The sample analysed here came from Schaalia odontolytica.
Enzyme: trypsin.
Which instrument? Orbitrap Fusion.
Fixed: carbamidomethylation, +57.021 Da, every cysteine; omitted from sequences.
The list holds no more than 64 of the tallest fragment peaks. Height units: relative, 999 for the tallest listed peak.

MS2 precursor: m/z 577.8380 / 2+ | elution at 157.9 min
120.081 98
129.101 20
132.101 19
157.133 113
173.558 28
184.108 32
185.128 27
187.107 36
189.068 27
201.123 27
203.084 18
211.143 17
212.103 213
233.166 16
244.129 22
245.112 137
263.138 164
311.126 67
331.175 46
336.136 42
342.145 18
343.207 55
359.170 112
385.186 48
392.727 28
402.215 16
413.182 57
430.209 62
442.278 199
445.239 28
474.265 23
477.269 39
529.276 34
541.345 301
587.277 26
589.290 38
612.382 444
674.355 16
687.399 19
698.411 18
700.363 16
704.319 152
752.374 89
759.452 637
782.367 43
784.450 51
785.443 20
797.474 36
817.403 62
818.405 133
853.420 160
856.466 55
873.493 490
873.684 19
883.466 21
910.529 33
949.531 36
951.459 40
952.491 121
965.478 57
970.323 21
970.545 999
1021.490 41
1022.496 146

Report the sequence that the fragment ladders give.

For precursor m/z 577.8380 and charge 2+: neutral mass 1153.661 Da.

With water plus a proton (19.018) as the starting point, the y ladder from the C-terminus reads:
y2 187.107: +168.089 = a gap consistent with A + P
y3 343.207: +156.100 = R
y4 442.278: +99.071 = V
y5 541.345: +99.067 = V
y6 612.382: +71.037 = A
y7 759.452: +147.070 = F
y8 873.493: +114.041 = N
y9 970.545: +97.052 = P
The gap from the last y ion to the whole peptide (MH+) is 184.12, which corresponds to a gap consistent with A + L/I

Putting the steps together: [gap 184.12]PNFAVVR[gap 168.089]. This is not a full sequence.

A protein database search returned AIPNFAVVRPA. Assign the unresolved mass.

184.12 = AI (calculated 184.121)
168.089 = PA (calculated 168.090)
Peptide mass: 1153.661 Da (calculated).

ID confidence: firm
Peaks accounted for: 187.107 -> y_2 | 343.207 -> y_3 | 442.278 -> y_4 | 541.345 -> y_5 | 612.382 -> y_6 | 759.452 -> y_7 | 873.493 -> y_8 | 970.545 -> y_9 | 185.128 -> b_2 | 856.466 -> y_8-NH3 | 157.133 -> a_2 | 184.108 -> int PN-CO | 211.143 -> int IP | 212.103 -> int PN | 359.170 -> int PNF | 430.209 -> int PNFA | 529.276 -> int PNFAV | 120.081 -> imm(F)